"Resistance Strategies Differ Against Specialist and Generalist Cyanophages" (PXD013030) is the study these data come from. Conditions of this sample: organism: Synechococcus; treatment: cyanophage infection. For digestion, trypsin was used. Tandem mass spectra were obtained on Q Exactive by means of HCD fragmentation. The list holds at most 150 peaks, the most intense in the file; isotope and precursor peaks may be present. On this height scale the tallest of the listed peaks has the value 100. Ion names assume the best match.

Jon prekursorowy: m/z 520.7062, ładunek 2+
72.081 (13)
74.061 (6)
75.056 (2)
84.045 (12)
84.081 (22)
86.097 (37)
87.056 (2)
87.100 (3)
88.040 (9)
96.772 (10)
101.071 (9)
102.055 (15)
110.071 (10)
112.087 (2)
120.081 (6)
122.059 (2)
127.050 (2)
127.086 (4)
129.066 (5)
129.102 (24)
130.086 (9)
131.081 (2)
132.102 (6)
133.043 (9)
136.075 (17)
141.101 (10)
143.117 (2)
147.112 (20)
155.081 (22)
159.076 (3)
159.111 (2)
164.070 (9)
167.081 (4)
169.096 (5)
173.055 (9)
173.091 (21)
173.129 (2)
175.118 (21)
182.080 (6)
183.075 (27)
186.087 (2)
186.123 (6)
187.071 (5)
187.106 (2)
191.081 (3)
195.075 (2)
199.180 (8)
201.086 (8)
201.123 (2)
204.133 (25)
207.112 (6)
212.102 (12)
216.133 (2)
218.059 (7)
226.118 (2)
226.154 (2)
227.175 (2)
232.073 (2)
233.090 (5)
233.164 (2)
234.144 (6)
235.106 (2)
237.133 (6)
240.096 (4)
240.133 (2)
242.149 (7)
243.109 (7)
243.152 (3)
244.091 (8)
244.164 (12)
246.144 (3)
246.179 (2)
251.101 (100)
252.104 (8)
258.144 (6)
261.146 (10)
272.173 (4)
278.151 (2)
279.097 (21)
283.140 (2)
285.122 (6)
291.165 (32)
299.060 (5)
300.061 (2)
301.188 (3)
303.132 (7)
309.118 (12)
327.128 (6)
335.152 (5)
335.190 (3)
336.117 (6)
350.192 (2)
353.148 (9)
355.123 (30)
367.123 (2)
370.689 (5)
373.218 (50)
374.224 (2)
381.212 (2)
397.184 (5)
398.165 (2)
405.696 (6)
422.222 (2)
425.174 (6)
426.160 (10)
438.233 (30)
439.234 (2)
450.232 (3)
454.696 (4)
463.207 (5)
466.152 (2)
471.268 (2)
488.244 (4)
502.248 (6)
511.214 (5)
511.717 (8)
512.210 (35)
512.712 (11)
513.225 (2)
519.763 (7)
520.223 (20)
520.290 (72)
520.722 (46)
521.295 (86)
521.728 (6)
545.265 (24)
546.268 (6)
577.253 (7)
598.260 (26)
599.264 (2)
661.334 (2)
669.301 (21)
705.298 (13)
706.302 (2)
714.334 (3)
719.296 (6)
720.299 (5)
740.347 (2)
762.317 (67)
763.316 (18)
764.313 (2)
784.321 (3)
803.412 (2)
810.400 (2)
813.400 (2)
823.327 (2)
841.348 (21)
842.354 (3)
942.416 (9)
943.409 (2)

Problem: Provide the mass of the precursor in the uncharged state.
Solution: Take the m/z, subtract 1.00728, multiply what remains by 2, and you get 1039.398 Da.

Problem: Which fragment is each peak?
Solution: 74.061 imm T, 88.040 a1, 112.087 imm R-NH3, 133.043 imm C(cam), 136.075 imm Y, 175.118 y1, 251.101 a2, 252.104 a2 iso1, 279.097 b2, 336.117 b3, 353.148 y6(2+), 373.218 y3, 374.224 y3 iso1, 488.244 y4, 545.265 y5, 546.268 y5 iso1, 705.298 y6, 706.302 y6 iso1, 762.317 y7, 763.316 y7 iso1, 764.313 y7 iso2

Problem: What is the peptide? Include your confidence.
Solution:
- DYGC[Carbamidomethyl]GDPTR 0.99

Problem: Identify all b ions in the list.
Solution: b2 and b3.

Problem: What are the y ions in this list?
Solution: y1, y3, y4, y5, y6 and y7.

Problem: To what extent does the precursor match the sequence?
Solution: Taking 520.7087 as the calculated m/z, the error equals -4.9 ppm.